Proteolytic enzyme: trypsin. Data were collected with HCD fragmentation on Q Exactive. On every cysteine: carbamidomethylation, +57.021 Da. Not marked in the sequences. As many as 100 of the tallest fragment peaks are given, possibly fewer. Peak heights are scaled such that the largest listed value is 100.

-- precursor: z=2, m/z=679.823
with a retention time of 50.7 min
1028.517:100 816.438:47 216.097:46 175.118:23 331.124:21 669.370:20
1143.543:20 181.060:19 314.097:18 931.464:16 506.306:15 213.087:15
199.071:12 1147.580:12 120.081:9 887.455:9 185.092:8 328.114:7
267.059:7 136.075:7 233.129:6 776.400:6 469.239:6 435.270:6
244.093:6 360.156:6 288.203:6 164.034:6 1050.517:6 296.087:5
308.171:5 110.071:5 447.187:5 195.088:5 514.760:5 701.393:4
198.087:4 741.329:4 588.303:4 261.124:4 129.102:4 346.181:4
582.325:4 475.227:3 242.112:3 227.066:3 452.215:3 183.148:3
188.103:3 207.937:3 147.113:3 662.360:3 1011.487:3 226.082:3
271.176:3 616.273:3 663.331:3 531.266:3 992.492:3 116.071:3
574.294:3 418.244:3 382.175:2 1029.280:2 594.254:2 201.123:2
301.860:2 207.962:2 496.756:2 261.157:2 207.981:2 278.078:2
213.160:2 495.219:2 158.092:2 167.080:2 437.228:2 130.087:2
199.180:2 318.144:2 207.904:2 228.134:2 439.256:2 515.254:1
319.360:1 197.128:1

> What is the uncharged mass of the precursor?
Evaluating 2 × (m/z − 1.00728) gives 1357.631 Da.

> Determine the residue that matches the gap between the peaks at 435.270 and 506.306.
gap=71.036; residue=alanine (A); residue mass=71.037

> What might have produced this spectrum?
SQDPDFYAFIR, almost certain

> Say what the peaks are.
120.081 imm(F)
136.075 imm(Y)
158.092 y1-NH3
175.118 y1
185.092 int(DP-CO)
188.103 a2
198.087 b2-H2O
199.071 b2-NH3
213.087 int(DP)
216.097 b2
244.093 int(QD)
261.157 int(FI)
271.176 y2-NH3
288.203 y2
314.097 b3-NH3
328.114 int(DPD)
331.124 b3
360.156 int(PDF)
382.175 int(FYA)
418.244 y3-NH3
435.270 y3
506.306 y4
514.760 y8++
594.254 int(PDFYA)
669.370 y5
816.438 y6
931.464 y7
1011.487 y8-NH3
1028.517 y8
1143.543 y9